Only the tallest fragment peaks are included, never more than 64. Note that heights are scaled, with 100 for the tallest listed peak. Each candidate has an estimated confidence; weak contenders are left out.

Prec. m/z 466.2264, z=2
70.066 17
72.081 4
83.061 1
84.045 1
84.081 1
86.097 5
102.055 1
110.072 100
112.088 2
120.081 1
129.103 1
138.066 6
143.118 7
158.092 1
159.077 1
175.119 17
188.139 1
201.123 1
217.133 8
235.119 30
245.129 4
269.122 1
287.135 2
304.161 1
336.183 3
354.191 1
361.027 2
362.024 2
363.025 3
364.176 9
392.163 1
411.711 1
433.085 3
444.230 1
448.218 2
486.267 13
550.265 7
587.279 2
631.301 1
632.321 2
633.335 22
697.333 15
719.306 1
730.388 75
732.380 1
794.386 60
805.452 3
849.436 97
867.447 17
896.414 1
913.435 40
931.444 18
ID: HPFM(+15.99)VER
Confidence: 99%
Mods: oxidation on M4
Molecular formula: C41H62N12O11S
Error: +0.1 ppm
Matched intensity: 66%
Bonds covered: 5 of 6
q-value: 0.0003
Protein: ATP synthase gamma chain (atpG, Q9HT19)
Position in protein: 65-71
Organism: Pseudomonas aeruginosa
Residues whose order the peaks leave open: M4-V5
Identified fragments:
imm P	70.066
imm V	72.081
imm E-H2O	84.045
imm E	102.055
imm H	110.072
imm R-NH3	112.088
imm F	120.081
y(1)-NH3	158.092
y(1)	175.119
PF-CO internal	217.133
b(2)	235.119
PF internal	245.129
y(2)-NH3	287.135
y(2)	304.161
a(3)	354.191
b(3)-H2O	364.176
PFM(+15.99) internal	392.163
y(4)-CH4SO	486.267
y(4)	550.265
y(5)-CH4SO	633.335
y(5)	697.333
y(6)-CH4SO	730.388
y(6)	794.386
parent	931.444

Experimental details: Species: Pseudomonas aeruginosa BWHPSA046. Digestion of the proteins employed trypsin. Analysis was carried out on Q Exactive Plus. The software merged each recognised isotope cluster into one peak at charge 1.